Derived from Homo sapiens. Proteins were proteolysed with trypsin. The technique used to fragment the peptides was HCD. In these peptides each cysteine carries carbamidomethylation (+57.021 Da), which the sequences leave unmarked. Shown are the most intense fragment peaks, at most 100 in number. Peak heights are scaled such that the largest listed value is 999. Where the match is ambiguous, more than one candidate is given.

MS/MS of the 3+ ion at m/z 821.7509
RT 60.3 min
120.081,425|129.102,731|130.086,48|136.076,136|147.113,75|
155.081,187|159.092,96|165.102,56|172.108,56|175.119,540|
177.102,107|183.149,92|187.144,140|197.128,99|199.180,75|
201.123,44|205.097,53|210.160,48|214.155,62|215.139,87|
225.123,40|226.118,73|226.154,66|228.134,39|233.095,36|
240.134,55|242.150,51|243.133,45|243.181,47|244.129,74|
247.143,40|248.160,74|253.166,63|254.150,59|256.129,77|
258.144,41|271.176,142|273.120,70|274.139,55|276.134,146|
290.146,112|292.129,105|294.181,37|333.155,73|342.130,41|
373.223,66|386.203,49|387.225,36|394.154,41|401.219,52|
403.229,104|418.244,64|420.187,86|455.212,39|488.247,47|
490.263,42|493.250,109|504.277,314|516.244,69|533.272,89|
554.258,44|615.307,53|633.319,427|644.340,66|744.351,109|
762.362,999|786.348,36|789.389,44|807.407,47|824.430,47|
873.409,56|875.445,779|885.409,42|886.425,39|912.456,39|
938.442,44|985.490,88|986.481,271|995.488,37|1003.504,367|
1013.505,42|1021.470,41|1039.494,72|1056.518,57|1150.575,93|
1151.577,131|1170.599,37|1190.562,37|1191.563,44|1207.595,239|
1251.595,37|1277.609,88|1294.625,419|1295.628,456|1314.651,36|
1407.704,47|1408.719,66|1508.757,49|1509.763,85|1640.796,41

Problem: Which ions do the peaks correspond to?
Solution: 175.119 (y1 +R); 290.146 (y2 +D); 403.229 (y3 +I); 504.277 (y4 +T); 633.319 (y5 +E); 762.362 (y6 +E); 875.445 (y7 +I); 1003.504 (y8 +Q); 1150.575 (y9 +F); 1207.595 (y10 +G); 1294.625 (y11 +S); 1407.704 (y12 +I); 1508.757 (y13 +T); 172.108 (b1 +[Carbamyl]-K); 271.176 (b2 +V); 418.244 (b3 +F); 533.272 (b4 +D); 824.430 (b6 +KY); 1056.518 (b8 +MT); 273.120 (y2-NH3); 386.203 (y3-NH3); 244.129 (y4-NH3++); 615.307 (y5-H2O); 744.351 (y6-H2O); 985.490 (y8-H2O); 986.481 (y8-NH3); 493.250 (y8-H2O++); 1190.562 (y10-NH3); 1277.609 (y11-NH3); 253.166 (b2-H2O); 254.150 (b2-NH3); 401.219 (b3-NH3); 516.244 (b4-NH3); 644.340 (b5-NH3); 807.407 (b6-NH3); 938.442 (b7-NH3); 1039.494 (b8-NH3); 243.181 (a2); 177.102 (GF-CO internal); 187.144 (TI-CO internal); 197.128 (TI-H2O internal); 201.123 (IS internal); 205.097 (GF internal); 214.155 (QI-CO internal); 215.139 (TI internal); 225.123 (IE-H2O internal); 233.095 (MT internal); 240.134 (ISG-H2O internal); 242.150 (QI internal); 243.133 (IE internal); 247.143 (VF internal); 258.144 (ISG internal); 276.134 (FQ internal); 292.129 (SGF internal); 333.155 (GFQ internal); 420.187 (SGFQ internal); 490.263 (VFDK internal); 554.258 (FDKY internal); 120.081 (imm(F)); 136.076 (imm(Y)); 1151.577 (y9 13C); 1191.563 (y10-NH3 13C); 1295.628 (y11 13C); 1408.719 (y12 13C); 1509.763 (y13 13C)

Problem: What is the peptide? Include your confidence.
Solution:
  [Carbamyl]-KVFDKYMTISGFQIEETIDR	99%

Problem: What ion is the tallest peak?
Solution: The ion at m/z 762.362 is y6, corresponding to the last 6 residues (EETIDR), charge 1+.